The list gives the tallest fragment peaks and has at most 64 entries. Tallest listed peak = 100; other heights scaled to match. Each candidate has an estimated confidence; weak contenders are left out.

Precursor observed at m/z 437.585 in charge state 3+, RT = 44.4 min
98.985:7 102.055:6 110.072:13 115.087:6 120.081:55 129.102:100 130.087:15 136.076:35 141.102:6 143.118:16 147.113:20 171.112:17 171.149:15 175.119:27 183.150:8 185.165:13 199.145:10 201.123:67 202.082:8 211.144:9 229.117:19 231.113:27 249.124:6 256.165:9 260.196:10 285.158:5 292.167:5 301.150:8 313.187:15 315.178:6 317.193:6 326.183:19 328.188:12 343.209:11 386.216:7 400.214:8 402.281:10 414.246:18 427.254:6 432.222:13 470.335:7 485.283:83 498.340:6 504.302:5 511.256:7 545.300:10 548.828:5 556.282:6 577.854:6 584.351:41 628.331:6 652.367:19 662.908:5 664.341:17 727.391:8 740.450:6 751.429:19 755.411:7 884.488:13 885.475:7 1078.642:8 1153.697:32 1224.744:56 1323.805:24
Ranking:
1) DIVVSNVVAAPAR 0.99
Mods: none
Calculated monoisotopic mass: 1309.7354 Da
Share of listed intensity explained: 33%
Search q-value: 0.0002
Taxon: Candida albicans
Measured neutral mass: 1309.733 Da
Order not fixed by the main ion series: D1-I2, S5-N6, P11-A12
Annotated peaks: 175.12: y1, 201.12: a2, 229.12: b2, 301.15: internal-VSN, 313.19: internal-NVV, 326.18: y3-NH3, 328.19: b3, 343.21: y3, 414.25: y4, 427.25: b4, 485.28: y5, 584.35: y6, 628.33: b6, 727.39: b7, 884.49: y9

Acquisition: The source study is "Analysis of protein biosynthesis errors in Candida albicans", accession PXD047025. This sample is of Candida albicans origin. Sample conditions: strain: T0; genotype: wild type; material: cells; medium: YPD; time: exponential phase (OD 1.0-1.5). Enzyme used for proteolysis: trypsin. Run on Q Exactive.